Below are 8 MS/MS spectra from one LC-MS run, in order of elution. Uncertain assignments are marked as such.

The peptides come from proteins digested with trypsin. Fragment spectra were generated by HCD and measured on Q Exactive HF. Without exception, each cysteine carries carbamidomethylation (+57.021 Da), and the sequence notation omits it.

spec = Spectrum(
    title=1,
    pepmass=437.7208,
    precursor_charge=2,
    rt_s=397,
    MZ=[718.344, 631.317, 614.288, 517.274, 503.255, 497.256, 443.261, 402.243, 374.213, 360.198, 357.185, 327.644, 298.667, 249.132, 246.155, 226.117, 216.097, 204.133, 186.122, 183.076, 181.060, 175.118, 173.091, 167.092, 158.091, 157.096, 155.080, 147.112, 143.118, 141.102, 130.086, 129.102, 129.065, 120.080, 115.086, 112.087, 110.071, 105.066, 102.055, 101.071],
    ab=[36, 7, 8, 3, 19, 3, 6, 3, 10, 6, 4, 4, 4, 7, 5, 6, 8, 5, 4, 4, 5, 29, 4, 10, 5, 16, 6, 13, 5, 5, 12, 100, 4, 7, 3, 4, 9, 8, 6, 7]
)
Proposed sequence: GVSQEQAR
Confidence: 0.98
Next best: n/a
Explained intensity: 66%; Residues the ladder does not order: G1-V2
Fragment matches:
175.118  y1
246.155  y2
374.213  y3
503.255  y4
631.317  y5
718.344  y6
157.096  b2
158.091  y1-NH3
357.185  y3-NH3
614.288  y5-NH3
226.117  b3-H2O
129.102  a2
216.097  int SQ
101.071  imm Q
102.055  imm E
112.087  imm R-NH3

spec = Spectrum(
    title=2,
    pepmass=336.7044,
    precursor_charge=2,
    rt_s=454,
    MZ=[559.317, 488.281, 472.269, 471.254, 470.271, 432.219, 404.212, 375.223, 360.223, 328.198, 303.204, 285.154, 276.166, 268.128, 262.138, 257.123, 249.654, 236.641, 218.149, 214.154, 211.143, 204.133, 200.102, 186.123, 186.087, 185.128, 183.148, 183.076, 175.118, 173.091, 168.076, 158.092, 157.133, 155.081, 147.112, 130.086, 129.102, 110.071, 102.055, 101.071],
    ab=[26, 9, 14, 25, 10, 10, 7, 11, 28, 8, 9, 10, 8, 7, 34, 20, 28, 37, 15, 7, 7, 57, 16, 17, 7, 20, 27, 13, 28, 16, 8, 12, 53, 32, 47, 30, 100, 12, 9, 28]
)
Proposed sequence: LAQGVGK
Confidence: 0.95
Next best: n/a
Explained intensity: 56%; Residues the ladder does not order: none
Fragment matches:
147.112  y1
204.133  y2
303.204  y3
360.223  y4
488.281  y5
559.317  y6
185.128  b2
129.102  y1-H2O
130.086  y1-NH3
186.123  y2-H2O
471.254  y5-NH3
157.133  a2
257.123  int AQG
285.154  int QGV
101.071  imm Q

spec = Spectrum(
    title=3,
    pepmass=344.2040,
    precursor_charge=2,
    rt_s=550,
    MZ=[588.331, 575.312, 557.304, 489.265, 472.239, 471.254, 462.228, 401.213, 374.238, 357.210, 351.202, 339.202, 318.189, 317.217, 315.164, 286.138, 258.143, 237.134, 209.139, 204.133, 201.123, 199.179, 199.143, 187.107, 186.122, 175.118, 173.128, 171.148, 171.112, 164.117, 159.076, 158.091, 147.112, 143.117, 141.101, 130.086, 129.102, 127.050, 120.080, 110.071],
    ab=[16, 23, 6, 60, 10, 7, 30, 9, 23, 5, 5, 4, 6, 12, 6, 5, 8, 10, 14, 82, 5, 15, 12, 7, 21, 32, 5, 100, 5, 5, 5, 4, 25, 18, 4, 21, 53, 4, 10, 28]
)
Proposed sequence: no confident match

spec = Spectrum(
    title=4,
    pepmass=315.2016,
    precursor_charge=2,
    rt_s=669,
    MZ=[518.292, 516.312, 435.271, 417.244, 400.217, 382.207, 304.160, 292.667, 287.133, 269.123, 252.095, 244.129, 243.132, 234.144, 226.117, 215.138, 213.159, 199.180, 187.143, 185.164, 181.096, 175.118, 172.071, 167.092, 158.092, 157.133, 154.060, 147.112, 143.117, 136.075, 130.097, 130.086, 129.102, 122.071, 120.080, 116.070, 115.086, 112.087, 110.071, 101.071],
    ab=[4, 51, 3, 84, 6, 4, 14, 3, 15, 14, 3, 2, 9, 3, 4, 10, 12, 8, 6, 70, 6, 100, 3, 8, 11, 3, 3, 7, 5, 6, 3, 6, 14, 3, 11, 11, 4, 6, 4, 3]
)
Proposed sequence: unassigned

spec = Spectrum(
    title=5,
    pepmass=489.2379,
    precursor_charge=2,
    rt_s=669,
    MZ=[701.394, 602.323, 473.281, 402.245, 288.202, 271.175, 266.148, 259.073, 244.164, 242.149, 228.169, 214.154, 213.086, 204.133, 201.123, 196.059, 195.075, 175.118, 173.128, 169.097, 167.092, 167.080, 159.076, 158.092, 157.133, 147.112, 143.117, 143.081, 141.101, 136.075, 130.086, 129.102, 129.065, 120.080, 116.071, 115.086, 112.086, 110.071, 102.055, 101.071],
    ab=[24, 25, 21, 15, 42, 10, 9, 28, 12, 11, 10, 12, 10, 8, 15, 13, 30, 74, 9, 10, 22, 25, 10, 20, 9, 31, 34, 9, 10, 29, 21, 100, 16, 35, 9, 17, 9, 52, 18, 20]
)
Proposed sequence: EM(+15.99)VEANLR
Confidence: 0.98
Next best: n/a
Explained intensity: 33%; Residues the ladder does not order: E1-M2
Fragment matches:
175.118  y1
288.202  y2
402.245  y3
473.281  y4
602.323  y5
701.394  y6
158.092  y1-NH3
271.175  y2-NH3
213.086  b2-CH4SO
259.073  b2-H2O
102.055  a1
112.086  imm R-NH3

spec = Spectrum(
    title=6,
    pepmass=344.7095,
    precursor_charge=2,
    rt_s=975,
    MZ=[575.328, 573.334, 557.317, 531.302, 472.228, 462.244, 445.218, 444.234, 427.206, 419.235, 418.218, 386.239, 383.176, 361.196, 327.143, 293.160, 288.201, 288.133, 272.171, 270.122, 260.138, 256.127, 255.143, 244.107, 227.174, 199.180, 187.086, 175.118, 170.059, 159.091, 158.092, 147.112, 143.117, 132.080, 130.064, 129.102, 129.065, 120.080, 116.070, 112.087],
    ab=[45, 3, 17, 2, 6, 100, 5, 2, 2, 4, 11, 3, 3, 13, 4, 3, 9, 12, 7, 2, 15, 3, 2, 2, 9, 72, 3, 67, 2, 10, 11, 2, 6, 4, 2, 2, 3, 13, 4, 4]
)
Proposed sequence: no confident match

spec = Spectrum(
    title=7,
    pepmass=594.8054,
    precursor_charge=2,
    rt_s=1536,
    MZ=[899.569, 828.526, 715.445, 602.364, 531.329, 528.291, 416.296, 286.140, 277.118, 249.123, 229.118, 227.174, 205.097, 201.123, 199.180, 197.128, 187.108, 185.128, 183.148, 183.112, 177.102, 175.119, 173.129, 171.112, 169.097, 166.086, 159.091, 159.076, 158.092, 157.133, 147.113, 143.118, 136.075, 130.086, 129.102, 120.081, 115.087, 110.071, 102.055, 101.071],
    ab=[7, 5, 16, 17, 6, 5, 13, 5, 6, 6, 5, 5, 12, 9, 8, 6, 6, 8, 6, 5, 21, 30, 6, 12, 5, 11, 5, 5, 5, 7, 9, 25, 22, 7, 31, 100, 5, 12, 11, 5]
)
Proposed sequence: no peptide assigned

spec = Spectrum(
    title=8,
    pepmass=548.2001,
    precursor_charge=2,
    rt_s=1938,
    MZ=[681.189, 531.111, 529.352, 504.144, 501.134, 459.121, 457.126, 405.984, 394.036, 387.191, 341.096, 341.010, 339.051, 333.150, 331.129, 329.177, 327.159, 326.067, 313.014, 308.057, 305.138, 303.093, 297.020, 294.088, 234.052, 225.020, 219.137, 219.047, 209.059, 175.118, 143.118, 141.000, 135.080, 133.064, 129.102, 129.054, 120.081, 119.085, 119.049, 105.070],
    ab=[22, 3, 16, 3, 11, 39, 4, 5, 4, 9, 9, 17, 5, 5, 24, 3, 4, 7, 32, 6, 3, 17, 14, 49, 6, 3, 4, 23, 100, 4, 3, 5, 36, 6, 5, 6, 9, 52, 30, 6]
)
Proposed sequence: none found